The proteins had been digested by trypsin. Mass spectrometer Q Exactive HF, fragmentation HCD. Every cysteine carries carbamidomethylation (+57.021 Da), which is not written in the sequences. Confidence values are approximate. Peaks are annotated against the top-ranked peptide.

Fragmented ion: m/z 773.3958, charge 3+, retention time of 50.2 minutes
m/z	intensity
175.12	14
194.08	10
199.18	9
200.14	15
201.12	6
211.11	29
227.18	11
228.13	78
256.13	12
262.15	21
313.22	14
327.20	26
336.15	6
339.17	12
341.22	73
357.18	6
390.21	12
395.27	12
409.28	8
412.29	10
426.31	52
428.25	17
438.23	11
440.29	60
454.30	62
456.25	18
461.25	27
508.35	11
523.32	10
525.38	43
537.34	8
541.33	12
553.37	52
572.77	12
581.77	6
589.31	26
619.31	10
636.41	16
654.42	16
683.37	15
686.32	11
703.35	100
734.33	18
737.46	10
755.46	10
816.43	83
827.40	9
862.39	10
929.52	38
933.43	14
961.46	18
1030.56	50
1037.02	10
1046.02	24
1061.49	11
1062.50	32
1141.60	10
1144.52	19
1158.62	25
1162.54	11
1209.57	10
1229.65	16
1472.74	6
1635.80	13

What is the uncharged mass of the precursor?
Evaluating 3 × (m/z − 1.00728) gives 2317.166 Da.

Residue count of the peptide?
Length: 21 residues.

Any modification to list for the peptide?
No modification to report.

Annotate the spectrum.
175.12: y1, 199.18: int(LI-CO), 200.14: a2, 201.12: int(TV), 211.11: b2-NH3, 227.18: int(LI), 228.13: b2, 256.13: int(PGT), 262.15: y2, 341.22: int(LIN), 357.18: int(PGTT), 390.21: y3, 456.25: int(PGTTV), 461.25: y4, 589.31: y5, 619.31: int(PGTTVY), 683.37: b7, 686.32: y6-NH3, 703.35: y6, 816.43: y7, 929.52: y8, 961.46: b9, 1030.56: y9, 1037.02: y19-H2O++, 1046.02: y19++, 1141.60: y10-NH3, 1158.62: y10, 1229.65: y11, 1472.74: y13, 1635.80: y14

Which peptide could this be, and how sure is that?
1. VQPGTTVYDQAQTLINQAQSR (0.99)

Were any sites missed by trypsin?
None were missed.